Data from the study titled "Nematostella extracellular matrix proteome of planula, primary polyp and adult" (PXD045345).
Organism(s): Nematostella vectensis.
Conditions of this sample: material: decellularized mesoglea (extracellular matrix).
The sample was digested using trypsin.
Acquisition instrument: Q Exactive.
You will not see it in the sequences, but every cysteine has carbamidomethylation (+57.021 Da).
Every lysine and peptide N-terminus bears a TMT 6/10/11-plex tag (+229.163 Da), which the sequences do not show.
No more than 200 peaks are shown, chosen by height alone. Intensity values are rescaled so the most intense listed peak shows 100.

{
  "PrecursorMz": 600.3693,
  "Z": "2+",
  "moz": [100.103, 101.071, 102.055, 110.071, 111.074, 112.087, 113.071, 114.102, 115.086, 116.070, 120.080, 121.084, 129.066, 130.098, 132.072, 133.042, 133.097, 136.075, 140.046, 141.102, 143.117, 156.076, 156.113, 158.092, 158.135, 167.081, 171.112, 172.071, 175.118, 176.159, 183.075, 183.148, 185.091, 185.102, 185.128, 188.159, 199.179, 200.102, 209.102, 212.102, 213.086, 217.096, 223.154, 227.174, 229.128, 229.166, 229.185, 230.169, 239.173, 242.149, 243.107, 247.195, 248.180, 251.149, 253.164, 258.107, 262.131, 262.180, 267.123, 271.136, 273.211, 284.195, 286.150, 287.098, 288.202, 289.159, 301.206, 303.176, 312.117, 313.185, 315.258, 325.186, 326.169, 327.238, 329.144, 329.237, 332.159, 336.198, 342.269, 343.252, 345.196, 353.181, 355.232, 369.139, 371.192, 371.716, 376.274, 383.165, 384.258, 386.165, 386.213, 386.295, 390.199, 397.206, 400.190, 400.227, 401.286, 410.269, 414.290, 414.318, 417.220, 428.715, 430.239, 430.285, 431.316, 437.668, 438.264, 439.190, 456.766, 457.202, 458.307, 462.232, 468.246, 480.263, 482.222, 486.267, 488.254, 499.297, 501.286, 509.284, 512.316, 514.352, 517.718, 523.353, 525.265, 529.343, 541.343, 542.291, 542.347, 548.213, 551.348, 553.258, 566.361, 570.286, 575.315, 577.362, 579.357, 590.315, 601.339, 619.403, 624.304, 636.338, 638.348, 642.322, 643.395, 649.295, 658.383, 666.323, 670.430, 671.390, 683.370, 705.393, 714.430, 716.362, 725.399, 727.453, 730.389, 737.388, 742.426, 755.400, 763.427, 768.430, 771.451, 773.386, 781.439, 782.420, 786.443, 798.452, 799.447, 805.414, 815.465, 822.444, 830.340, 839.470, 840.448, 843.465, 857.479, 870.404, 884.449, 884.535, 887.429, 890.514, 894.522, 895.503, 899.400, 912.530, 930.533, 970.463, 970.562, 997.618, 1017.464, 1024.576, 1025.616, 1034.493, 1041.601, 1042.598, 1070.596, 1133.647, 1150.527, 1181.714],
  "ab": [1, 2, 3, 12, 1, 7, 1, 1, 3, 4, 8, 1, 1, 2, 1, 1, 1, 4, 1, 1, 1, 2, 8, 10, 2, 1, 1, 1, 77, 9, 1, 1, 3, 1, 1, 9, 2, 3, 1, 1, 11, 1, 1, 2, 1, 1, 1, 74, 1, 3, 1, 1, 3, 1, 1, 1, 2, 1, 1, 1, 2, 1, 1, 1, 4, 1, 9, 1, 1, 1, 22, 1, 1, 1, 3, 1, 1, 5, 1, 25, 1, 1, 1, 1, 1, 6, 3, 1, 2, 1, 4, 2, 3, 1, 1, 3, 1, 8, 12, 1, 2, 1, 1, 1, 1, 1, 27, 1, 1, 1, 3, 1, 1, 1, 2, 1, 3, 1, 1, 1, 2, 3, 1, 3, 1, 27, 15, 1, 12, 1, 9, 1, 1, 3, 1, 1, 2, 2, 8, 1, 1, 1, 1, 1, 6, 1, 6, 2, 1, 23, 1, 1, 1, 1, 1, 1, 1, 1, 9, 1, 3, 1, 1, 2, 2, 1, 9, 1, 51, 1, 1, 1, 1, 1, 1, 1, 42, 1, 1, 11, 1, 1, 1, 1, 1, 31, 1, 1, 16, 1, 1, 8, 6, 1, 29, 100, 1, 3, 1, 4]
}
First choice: IAQEAGLIR
Probability: 0.99
Mods: only the fixed ones
Error: +0.3 ppm
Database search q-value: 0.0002
Species: Nematostella vectensis
Precursor neutral mass: 1198.724 Da
Peaks accounted for: 101.071 is imm(Q), 102.055 is imm(E), 112.087 is imm(R-NH3), 129.066 is int. AG, 143.117 is int. GL-CO, 158.092 is y1-NH3, 171.112 is int. GL, 175.118 is y1, 199.179 is int. LI-CO, 200.102 is int. AQ, 227.174 is int. LI, 230.169 is cleaved tag, 242.149 is int. AGL, 258.107 is int. QE, 284.195 is int. GLI, 288.202 is y2, 315.258 is a1, 329.144 is int. AQE, 343.252 is b1, 355.232 is int. AGLI, 371.192 is int. EAGL, 384.258 is y3-NH3, 386.165 is int. QEAG, 386.295 is a2, 401.286 is y3, 414.290 is b2, 458.307 is y4, 512.316 is y5-NH3, 514.352 is a3, 529.343 is y5, 643.395 is a4, 658.383 is y6, 671.390 is b4, 714.430 is a5, 725.399 is b5-NH3, 742.426 is b5, 768.430 is y7-H2O, 771.451 is a6, 781.439 is b6-H2O, 782.420 is b6-NH3, 786.443 is y7, 799.447 is b6, 839.470 is y8-H2O, 840.448 is y8-NH3, 857.479 is y8, 884.535 is a7, 894.522 is b7-H2O, 895.503 is b7-NH3, 912.530 is b7, 997.618 is a8, 1025.616 is b8